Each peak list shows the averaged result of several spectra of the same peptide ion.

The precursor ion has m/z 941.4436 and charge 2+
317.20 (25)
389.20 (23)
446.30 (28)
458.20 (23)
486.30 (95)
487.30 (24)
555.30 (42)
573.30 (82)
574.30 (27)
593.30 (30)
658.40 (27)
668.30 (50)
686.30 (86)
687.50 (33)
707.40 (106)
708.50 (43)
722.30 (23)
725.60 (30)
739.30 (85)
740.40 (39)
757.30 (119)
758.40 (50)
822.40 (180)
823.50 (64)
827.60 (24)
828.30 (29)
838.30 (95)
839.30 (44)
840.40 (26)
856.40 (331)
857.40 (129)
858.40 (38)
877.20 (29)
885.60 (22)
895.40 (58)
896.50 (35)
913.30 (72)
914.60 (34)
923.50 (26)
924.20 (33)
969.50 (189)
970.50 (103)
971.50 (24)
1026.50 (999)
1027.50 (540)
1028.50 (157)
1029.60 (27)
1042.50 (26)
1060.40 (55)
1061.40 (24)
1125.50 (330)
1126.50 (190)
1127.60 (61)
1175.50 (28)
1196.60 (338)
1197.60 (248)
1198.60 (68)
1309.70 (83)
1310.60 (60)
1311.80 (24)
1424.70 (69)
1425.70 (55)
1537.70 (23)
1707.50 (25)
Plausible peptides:
#1 SPC[Carbamidomethyl]LDIAVGFDNFEAAR (99%)
Formula: C82H124N22O27S | Theoretical neutral mass: 1880.8727 Da | Protein match: HTH-type transcriptional regulator GntR (gntR, P0ACP5) | Location: 153-169 | Residues whose order the peaks leave open: S1-L4, E14-R17
Peak assignments: {"446.30": "y4", "593.30": "y5", "707.40": "y6", "822.40": "y7", "969.50": "y8", "1026.50": "y9", "1125.50": "y10", "1196.60": "y11", "1309.70": "y12", "1424.70": "y13", "458.20": "b4", "573.30": "b5", "686.30": "b6", "757.30": "b7", "856.40": "b8", "1060.40": "b10", "1175.50": "b11", "555.30": "b5-H2O", "668.30": "b6-H2O", "739.30": "b7-H2O", "838.30": "b8-H2O", "895.40": "b9-H2O", "1042.50": "b10-H2O", "658.40": "a6", "574.30": "b5 M+1", "708.50": "y6 M+1", "758.40": "b7 M+1", "823.50": "y7 M+1", "839.30": "b8-H2O M+1", "857.40": "b8 M+1", "896.50": "b9-H2O M+1", "970.50": "y8 M+1", "1027.50": "y9 M+1", "1061.40": "b10 M+1", "1126.50": "y10 M+1", "1197.60": "y11 M+1", "1310.60": "y12 M+1", "1425.70": "y13 M+1"}

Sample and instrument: In terms of species, the sample is from Escherichia coli. For these spectra the fragmentation method was CID. MS2 resolution: low (0.5 m/z tolerance).